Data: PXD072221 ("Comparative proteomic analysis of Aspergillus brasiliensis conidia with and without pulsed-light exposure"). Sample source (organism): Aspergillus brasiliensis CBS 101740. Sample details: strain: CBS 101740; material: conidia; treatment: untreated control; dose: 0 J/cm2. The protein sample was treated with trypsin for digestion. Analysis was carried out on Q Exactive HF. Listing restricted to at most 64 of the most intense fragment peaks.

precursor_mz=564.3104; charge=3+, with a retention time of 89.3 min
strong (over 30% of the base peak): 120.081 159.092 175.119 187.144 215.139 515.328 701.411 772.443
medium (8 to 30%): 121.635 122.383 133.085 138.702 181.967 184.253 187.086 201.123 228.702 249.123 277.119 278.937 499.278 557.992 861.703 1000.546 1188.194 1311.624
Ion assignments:
| m/z | ion |
|---|---|
| 175.119 | y1 +R |
| 515.328 | y4 +NLL |
| 701.411 | y5 +W |
| 772.443 | y6 +A |
| 1000.546 | y8 +DI |
| 215.139 | b2 +TI |
| 187.144 | a2 |
| 201.123 | internal-SL |
| 249.123 | internal-FE-CO |
| 277.119 | internal-FE |
| 120.081 | imm F |
| 159.092 | imm W |
ID: TIFESLDIAWNLLR
Conf.: 0.90
Mods: none
Formula: C79H123N19O22
Error: +0.2 ppm
Matched intensity: 69%
Backbone bonds with an ion: 6 of 13
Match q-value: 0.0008
Measured neutral mass: 1689.909 Da